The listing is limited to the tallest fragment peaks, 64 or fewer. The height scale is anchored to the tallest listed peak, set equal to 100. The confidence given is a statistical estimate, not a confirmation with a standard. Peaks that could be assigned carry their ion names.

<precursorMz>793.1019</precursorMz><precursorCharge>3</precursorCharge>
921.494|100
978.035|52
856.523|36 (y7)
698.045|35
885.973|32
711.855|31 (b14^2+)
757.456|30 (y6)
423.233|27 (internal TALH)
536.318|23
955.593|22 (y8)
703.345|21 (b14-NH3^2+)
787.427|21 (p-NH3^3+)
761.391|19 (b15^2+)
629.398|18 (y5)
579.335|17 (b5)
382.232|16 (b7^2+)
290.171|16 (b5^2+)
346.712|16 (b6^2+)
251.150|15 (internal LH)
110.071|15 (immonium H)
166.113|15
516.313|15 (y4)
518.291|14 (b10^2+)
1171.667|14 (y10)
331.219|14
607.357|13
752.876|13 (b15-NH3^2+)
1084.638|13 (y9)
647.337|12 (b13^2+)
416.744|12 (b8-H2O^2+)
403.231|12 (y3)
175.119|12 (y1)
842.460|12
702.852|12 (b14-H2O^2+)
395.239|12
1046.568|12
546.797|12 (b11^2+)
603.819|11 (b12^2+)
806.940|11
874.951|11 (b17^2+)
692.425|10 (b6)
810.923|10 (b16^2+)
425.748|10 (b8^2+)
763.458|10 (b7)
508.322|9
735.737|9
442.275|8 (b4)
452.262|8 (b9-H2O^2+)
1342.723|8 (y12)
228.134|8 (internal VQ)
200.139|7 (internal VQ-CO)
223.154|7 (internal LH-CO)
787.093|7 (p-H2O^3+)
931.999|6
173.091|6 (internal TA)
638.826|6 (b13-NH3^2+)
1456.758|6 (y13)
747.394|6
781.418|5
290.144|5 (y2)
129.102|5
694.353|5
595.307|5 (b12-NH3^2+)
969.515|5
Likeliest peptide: RTALHLASANGNSEVVQLLLDR (prob. 0.99)
Modifications: none | Theoretical neutral mass: 2376.2874 Da | Error: -1.5 ppm | Matched intensity: 61%

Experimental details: Sample: Homo sapiens. The protein sample was treated with trypsin for digestion. Peptide fragmentation: HCD.